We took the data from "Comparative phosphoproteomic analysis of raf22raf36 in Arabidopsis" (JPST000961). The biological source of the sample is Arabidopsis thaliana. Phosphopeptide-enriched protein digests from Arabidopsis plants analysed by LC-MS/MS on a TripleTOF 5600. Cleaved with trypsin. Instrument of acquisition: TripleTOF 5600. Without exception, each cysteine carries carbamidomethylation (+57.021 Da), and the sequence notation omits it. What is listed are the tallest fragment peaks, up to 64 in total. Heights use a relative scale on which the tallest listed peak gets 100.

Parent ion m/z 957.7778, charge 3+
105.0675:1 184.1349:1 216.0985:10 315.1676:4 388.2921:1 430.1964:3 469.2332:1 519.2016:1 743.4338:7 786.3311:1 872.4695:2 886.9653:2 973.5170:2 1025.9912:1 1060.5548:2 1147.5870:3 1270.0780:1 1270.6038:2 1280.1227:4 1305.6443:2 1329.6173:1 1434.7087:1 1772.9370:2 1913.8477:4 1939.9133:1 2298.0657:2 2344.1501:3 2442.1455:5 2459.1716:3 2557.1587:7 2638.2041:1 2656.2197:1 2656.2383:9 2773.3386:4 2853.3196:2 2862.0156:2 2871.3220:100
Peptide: SQVDGSTEQS(ph)PKLESASSTEPEELKK
Certainty: 65%
Runners-up: SQVDGS(ph)TEQSPKLESASSTEPEELKK, probability 20%; SQVDGST(ph)EQSPKLESASSTEPEELKK, probability 10%
The peaks do not settle the modification site.
Peak assignments for the leading candidate: y3 (388.2921), y6 (743.4338), y7 (872.4695), y8 (973.5170), y9 (1060.5548), y10 (1147.5870), y12 (1305.6443), y13 (1434.7087), y16 (1772.9370), y16²⁺ (886.9653), y17 (1939.9133), y20 (2298.0657), y22 (2442.1455), y23 (2557.1587), y24 (2656.2197), b2 (216.0985), b3 (315.1676), b4 (430.1964), y18-NH3²⁺ (1025.9912), y22-H3PO4 (2344.1501), y23-H3PO4 (2459.1716), y23-H2O²⁺ (1270.0780), y24-H2O (2638.2041), b8-H2O (786.3311), parent (2871.3220), internal-PEEL (469.2332)